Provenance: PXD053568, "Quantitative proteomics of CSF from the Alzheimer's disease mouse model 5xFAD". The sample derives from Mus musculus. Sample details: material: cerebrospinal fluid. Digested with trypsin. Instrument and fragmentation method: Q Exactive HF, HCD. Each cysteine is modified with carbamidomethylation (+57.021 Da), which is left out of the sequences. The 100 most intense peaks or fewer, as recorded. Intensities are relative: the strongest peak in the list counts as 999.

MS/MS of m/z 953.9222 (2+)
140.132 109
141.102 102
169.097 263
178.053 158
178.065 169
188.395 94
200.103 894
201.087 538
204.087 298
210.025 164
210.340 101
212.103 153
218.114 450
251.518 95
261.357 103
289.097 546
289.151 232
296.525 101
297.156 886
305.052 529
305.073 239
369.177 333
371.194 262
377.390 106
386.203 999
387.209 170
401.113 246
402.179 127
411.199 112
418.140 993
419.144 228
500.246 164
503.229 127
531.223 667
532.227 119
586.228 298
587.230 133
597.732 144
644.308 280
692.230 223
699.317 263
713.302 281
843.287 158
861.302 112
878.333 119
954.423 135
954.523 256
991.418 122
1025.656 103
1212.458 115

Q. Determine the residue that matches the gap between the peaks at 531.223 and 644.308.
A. The residue mass of leucine or isoleucine (L/I) is 113.084, which matches the gap of 113.085.

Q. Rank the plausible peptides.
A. CQEILSVDCSTNNPAQA
Estimated probability: 0.99

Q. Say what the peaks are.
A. 141.10 (int. PA-CO), 169.10 (int. PA), 200.10 (y2-H2O), 201.09 (y2-NH3), 212.10 (int. NP), 218.11 (y2), 289.10 (b2), 289.15 (y3), 297.16 (int. PAQ), 369.18 (y4-NH3), 371.19 (int. QEI), 386.20 (y4), 387.21 (y4 13C), 401.11 (b3-NH3), 411.20 (int. NPAQ), 418.14 (b3), 419.14 (b3 13C), 500.25 (y5), 503.23 (a4), 531.22 (b4), 532.23 (b4 13C), 644.31 (b5)

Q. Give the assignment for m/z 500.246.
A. m/z 500.246 is assigned as y5, that is, the last 5 residues (NPAQA), charge 1+.